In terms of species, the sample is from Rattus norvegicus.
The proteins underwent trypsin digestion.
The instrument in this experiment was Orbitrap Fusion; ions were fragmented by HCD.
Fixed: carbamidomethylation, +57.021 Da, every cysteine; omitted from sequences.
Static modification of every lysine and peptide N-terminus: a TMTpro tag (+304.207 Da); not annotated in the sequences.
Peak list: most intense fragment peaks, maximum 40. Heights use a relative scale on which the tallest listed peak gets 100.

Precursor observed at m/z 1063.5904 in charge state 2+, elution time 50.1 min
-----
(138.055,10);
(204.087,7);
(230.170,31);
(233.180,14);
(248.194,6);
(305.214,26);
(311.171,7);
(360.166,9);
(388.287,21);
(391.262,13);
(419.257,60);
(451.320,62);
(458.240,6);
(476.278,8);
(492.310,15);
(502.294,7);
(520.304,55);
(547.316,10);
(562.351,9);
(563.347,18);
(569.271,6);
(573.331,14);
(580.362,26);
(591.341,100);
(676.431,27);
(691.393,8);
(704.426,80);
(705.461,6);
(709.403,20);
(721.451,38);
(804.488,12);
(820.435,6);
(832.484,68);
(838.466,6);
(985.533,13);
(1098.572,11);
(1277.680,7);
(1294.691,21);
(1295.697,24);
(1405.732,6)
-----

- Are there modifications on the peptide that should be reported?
  No modifications to list.

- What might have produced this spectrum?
  NTALQPVNFQEEK (high, 99%)

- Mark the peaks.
  tag ion at 305.214, internal PVN at 311.171, a1 at 391.262, b1 at 419.257, y1 at 451.320, internal PVNF at 458.240, a2 at 492.310, b2-H2O at 502.294, b2 at 520.304, y2-H2O at 562.351, a3 at 563.347, b3-H2O at 573.331, y2 at 580.362, b3 at 591.341, a4 at 676.431, y3-H2O at 691.393, b4 at 704.426, y3 at 709.403, a5 at 804.488, y4-NH3 at 820.435, b5 at 832.484, y6 at 1098.572, y8 at 1294.691, y8 M+1 at 1295.697, y9-NH3 at 1405.732

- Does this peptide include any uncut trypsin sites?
  No missed sites.